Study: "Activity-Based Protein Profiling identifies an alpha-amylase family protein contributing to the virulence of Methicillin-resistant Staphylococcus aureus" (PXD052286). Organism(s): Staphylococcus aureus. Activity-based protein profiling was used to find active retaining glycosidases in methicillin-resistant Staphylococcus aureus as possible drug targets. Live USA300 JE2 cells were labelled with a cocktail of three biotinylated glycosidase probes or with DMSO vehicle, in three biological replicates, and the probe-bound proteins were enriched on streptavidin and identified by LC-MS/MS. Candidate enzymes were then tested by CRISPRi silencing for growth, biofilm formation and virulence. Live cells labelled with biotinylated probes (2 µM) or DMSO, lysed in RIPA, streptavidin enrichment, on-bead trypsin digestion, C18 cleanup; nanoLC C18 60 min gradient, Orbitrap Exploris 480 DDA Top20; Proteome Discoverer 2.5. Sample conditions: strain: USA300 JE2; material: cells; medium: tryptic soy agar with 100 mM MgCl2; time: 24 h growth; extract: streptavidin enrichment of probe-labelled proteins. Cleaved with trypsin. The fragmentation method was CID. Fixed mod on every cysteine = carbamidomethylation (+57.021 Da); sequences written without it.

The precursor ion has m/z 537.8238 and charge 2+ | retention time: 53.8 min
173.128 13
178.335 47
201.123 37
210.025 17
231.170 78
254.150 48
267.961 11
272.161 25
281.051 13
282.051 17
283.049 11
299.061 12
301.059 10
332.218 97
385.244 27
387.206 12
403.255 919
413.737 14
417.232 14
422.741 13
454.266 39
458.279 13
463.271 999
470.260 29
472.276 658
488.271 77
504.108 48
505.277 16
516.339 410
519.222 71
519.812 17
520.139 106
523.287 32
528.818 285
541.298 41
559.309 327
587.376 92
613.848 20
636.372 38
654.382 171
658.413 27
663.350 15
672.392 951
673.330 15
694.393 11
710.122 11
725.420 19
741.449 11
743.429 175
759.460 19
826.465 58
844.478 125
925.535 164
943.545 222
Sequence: TTLTAAIATVL (99%)
Precursor mass error: -0.2 ppm; Explained intensity: 66%; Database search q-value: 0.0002; Source protein: Elongation factor Tu (tuf, P64028); Location: 26-36; Species: Staphylococcus aureus; Stretches of unproven order: T1-L3
Annotation:
int. TV-CO: 173.128
int. TV: 201.123
y2: 231.170
int. ATV-H2O: 254.150
int. ATV: 272.161
y3: 332.218
y4-H2O: 385.244
y4: 403.255
b4: 417.232
b5-H2O: 470.260
b5: 488.271
y5: 516.339
precursor-H2O²⁺: 528.818
b6-H2O: 541.298
b6: 559.309
y6: 587.376
b7-H2O: 654.382
y7: 658.413
b7: 672.392
b8-H2O: 725.420
y8-H2O: 741.449
b8: 743.429
y8: 759.460
b9-H2O: 826.465
b9: 844.478
b10-H2O: 925.535
b10: 943.545